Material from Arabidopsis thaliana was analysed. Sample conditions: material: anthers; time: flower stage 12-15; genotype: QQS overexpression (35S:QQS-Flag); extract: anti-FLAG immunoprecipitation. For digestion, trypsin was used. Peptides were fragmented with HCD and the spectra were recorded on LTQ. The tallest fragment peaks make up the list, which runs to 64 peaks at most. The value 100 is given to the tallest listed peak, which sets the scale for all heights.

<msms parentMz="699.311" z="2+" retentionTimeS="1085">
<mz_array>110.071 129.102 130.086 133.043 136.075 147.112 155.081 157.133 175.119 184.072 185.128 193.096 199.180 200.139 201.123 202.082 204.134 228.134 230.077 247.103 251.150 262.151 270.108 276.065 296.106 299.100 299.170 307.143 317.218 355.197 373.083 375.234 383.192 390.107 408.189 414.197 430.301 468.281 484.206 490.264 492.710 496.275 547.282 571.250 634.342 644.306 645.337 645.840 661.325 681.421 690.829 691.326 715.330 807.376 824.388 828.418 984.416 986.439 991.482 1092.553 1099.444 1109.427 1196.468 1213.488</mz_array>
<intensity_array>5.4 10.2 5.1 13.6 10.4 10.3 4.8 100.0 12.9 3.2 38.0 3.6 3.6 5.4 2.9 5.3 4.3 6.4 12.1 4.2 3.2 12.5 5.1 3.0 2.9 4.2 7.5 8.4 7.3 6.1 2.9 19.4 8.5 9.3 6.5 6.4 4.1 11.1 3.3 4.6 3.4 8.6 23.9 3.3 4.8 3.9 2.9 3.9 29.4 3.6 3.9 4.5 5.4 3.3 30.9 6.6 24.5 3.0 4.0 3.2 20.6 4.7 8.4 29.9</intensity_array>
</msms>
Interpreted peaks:
157.133,a2
185.128,b2
824.388,y7
1213.488,y10
661.325,y6
984.416,y8
547.282,y5
1099.444,y9
375.234,y3
133.043,Imm-C(cam)
175.119,y1
262.151,y2
230.077,ND internal
136.075,Imm-Y
390.107,NDC[+57.0215] internal
1196.468,y10-NH3
299.170,b3
414.197,b4
228.134,IN internal
200.139,IN-CO internal
202.082,ND-CO internal
490.264,y4
492.710,y8 2+
276.065,DC[+57.0215] internal
201.123,LS internal
Leading candidate: AINDC[+57.0215]YNGDLSR - tentative, 50%; else ALNDC[+57.0215]YNGDLSR - tentative, 50%